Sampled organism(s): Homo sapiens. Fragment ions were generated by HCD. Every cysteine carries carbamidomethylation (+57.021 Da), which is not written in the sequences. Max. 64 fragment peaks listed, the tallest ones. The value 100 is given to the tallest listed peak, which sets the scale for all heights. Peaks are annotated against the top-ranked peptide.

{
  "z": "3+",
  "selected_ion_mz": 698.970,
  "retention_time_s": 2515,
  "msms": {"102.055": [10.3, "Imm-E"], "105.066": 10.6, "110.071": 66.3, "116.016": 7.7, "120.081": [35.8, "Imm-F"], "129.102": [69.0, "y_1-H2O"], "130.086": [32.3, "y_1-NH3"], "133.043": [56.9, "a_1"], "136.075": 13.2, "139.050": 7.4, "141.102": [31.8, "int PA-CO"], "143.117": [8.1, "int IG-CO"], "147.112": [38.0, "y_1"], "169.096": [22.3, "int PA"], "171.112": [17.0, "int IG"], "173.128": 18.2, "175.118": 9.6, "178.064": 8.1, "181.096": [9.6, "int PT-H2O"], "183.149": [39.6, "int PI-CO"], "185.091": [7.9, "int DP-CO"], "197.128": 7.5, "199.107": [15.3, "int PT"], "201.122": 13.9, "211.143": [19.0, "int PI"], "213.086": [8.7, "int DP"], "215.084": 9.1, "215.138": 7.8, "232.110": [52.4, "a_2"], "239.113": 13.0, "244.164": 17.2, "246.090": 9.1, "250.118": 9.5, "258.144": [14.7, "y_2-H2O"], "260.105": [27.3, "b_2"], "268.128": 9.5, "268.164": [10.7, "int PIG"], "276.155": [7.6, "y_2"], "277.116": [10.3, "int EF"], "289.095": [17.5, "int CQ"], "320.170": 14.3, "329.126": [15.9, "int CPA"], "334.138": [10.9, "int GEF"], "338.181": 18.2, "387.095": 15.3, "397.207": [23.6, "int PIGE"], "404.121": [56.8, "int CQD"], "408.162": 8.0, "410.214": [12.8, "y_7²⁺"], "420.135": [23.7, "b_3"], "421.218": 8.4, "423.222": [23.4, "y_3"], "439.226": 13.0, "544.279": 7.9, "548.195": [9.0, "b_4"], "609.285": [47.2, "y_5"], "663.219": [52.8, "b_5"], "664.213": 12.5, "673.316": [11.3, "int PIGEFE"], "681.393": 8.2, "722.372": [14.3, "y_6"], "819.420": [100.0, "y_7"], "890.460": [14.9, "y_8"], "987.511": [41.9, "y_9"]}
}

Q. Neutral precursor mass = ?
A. It is 2093.888 Da, since (m/z − 1.00728) × 3 gives that value.

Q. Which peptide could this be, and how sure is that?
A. CVCQDPTSCPAPIGEFEK
Assignment confidence: very strong
Competing matches: nothing close

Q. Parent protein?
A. SPARC (SPARC, P09486), residues 93 to 110.

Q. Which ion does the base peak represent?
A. The m/z 819.420 peak is y_7, meaning the last 7 residues (PIGEFEK), charge 1+.

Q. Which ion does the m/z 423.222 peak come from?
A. m/z: 423.222 | Ion: y_3 | Description: the last 3 residues (FEK), charge 1+